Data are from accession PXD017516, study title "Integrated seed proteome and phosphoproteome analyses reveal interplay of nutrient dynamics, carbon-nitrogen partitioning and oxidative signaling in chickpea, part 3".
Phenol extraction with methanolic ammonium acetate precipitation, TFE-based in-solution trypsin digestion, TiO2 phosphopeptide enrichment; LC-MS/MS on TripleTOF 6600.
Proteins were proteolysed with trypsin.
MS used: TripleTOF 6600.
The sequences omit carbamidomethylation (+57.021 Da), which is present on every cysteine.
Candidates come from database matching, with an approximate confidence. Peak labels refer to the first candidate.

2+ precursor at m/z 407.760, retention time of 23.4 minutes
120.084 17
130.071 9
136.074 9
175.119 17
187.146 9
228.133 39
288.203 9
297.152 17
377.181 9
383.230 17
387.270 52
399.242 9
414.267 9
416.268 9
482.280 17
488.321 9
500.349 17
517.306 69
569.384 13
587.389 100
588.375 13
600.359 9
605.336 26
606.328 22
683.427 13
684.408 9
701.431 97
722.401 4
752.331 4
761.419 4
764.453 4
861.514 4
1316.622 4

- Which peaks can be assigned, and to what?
  175.119: y1 | 288.203: y2 | 387.270: y3 | 500.349: y4 | 587.389: y5 | 701.431: y6 | 228.133: b2 | 569.384: y5-H2O | 683.427: y6-H2O | 684.408: y6-NH3 | 297.152: b3-H2O | 399.242: precursor-NH3 2+

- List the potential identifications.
  INSIVLR (prob. 90%); LNSLVIR (prob. 10%)

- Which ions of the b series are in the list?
  b2.

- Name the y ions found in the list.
  y1, y2, y3, y4, y5 and y6.

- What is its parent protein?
  Endo-1,4-beta-xylanase 5-like (LOC101490045, A0A1S2Y0J5), residues 348 to 354 (not unique: other genes encoding it, 2).

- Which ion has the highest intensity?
  That's y5 at m/z 587.389, in other words the last 5 residues (SIVLR), charge 1+.